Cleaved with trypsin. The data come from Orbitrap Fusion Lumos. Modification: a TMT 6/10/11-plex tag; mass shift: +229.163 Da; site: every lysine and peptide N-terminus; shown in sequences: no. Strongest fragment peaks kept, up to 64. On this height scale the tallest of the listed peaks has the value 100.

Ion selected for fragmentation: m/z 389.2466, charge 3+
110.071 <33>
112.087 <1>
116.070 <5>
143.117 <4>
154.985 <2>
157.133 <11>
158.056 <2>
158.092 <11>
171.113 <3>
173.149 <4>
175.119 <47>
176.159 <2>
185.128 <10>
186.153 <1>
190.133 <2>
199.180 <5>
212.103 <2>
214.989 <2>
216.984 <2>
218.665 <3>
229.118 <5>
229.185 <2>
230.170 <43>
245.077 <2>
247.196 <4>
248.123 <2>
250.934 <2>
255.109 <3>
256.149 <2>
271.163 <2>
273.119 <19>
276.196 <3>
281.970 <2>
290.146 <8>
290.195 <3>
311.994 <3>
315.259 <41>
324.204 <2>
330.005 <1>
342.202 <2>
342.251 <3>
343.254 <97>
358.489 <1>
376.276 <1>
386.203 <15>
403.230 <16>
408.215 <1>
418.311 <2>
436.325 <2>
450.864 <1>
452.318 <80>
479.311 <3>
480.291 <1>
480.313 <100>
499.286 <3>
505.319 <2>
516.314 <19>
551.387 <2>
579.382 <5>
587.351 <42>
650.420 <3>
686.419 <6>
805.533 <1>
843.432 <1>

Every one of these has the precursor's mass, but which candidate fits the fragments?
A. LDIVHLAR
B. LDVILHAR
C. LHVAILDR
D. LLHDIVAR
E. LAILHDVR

Chosen: C (LHVAILDR). The b and y ions that match come to 2 for A, 2 for B, 11 for C, 2 for D and 2 for E.

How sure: firm
Fragment ions:
m/z 110.07: immonium H
m/z 112.09: immonium R-NH3
m/z 143.12: VA-CO internal
m/z 157.13: AI-CO internal
m/z 158.09: y1-NH3
m/z 171.11: VA internal
m/z 175.12: y1
m/z 185.13: AI internal
m/z 229.12: LD internal
m/z 230.17: cleaved tag
m/z 273.12: y2-NH3
m/z 290.15: y2
m/z 290.20: b3²⁺
m/z 315.26: a1
m/z 342.20: ILD internal
m/z 343.25: b1
m/z 386.20: y3-NH3
m/z 403.23: y3
m/z 452.32: a2
m/z 480.31: b2
m/z 499.29: y4-NH3
m/z 516.31: y4
m/z 551.39: a3
m/z 579.38: b3
m/z 587.35: y5
m/z 650.42: b4
m/z 686.42: y6